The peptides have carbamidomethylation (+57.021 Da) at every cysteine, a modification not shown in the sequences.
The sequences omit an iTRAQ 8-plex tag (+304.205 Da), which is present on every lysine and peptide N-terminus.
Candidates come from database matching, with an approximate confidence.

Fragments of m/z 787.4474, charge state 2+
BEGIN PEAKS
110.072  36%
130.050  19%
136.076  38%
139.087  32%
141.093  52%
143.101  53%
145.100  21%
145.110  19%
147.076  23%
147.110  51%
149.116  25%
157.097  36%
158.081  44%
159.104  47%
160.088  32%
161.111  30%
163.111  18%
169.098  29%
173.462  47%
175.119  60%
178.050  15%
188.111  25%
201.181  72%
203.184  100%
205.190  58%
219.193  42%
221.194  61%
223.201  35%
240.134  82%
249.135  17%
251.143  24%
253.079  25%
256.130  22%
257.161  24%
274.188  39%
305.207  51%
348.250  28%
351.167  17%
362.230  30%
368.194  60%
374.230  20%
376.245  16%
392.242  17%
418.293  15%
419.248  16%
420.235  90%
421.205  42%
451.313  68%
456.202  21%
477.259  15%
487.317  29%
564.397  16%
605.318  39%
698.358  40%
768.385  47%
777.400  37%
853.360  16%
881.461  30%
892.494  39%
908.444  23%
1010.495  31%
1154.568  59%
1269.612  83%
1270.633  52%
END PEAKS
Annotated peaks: 451.313 -> y1 +K; 564.397 -> y2 +L; 362.230 -> b1 +G; 419.248 -> b2 +G; 605.318 -> b4 +GE; 768.385 -> b5 +Y; 881.461 -> b6 +I; 1010.495 -> b7 +E; 136.076 -> immonium Y
Sequences that fit:
#1 GGGEYIELK	90%
Modified residues: only the fixed ones; Elemental formula: C57[13C]14H116N16[15N]2O21; Monoisotopic mass: 1572.8973 Da; Precursor error: -10.8 ppm; Bonds covered: 7 of 8; Measured neutral mass: 1572.880 Da

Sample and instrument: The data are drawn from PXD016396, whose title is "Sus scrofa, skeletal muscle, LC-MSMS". Species: Sus scrofa domesticus. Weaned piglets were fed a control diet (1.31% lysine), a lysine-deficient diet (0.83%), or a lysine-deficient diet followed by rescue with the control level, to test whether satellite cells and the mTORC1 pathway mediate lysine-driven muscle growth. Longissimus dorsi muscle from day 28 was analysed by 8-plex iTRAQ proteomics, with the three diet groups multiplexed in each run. Protein cleavage by trypsin. Tandem mass spectra were obtained on Orbitrap Fusion by means of HCD fragmentation.